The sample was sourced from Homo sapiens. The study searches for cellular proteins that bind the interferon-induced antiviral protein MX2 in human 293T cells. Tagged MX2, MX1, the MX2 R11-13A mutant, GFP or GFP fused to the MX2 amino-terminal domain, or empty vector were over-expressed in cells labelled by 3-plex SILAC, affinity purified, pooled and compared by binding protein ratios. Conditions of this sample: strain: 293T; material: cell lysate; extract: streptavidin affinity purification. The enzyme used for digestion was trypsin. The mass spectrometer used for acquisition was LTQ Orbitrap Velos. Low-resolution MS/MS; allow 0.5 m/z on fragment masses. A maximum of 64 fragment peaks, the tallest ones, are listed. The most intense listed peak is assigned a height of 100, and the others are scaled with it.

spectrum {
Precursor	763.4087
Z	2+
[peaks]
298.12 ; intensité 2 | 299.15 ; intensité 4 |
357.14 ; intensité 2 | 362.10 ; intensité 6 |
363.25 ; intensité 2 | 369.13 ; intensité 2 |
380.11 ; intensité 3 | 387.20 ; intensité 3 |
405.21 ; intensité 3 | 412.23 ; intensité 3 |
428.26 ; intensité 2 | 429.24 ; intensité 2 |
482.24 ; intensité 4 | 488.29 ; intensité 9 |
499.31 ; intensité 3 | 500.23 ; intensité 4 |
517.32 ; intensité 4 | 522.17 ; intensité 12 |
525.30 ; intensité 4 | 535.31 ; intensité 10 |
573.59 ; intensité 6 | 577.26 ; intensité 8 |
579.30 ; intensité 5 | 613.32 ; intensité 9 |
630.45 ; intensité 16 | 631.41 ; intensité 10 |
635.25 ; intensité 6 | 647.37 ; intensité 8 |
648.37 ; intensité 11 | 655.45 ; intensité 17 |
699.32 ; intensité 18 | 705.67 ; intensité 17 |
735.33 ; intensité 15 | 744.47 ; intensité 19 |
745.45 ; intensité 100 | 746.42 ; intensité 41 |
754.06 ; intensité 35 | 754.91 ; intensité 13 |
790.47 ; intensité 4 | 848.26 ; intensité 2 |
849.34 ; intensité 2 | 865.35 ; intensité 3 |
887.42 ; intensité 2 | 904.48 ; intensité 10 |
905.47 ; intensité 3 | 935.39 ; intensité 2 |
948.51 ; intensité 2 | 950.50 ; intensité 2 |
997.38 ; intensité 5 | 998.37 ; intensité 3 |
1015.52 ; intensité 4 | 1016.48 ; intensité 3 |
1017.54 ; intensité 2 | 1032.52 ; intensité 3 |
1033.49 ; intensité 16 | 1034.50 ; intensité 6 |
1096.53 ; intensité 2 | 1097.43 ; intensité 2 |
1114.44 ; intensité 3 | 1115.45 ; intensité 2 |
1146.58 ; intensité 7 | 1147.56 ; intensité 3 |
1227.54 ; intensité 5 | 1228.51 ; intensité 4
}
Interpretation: DTYIENEK[Label:13C(6)15N(2)]LISGK[Label:13C(6)15N(2)] - very strong
Formula: C54[13C]12H108N12[15N]4O24
Intensity explained: 31%
Bond coverage: 10 of 12
Taxon: Homo sapiens
Neutral mass: 1524.803 Da
Annotated peaks: 299.15 y3, 362.10 b3-H2O, 363.25 b3-H2O+i, 380.11 b3, 412.23 y4, 517.32 y9^2, 525.30 y5, 655.45 y11^2, 705.67 y12^2, 754.06 precursor-H2O^2, 790.47 y7, 865.35 b7, 904.48 y8, 905.47 y8+i, 1015.52 y9-H2O, 1033.49 y9, 1034.50 y9+i, 1114.44 b9, 1115.45 b9+i, 1146.58 y10, 1147.56 y10+i, 1227.54 b10, 1228.51 b10+i